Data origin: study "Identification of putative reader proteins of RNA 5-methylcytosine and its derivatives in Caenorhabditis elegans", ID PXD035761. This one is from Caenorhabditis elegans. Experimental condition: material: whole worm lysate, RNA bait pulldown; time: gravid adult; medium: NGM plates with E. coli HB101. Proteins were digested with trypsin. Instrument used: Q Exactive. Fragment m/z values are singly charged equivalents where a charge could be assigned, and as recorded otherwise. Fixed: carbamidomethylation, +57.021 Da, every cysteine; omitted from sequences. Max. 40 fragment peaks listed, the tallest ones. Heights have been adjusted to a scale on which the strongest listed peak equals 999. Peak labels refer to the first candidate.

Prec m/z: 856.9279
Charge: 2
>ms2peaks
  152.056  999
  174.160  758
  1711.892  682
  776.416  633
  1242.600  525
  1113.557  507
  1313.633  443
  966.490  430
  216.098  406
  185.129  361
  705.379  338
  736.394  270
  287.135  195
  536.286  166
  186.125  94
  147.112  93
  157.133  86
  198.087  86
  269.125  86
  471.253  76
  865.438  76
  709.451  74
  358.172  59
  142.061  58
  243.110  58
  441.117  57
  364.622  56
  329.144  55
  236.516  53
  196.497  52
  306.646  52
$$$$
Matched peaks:
ion	m/z
y1	147.112
y4	536.286
y6	736.394
y7	865.438
y8	966.490
y9	1113.557
y10	1242.600
y11	1313.633
b2	185.129
b5	471.253
a2	157.133
internal-ASQ-H2O	269.125
internal-ASQ	287.135
internal-QAE	329.144
internal-ASQA	358.172
Proposed peptide: IASQAEFTESLNQFK (high, 99%)
Theoretical neutral mass: 1711.8417 Da | Backbone bonds with an ion: 9 of 14 | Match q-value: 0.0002 | Protein: DEK_C domain-containing protein (CELE_F54D11.4, A0A486WXG9) | Protein positions: 130-144 | Observed mass: 1711.841 Da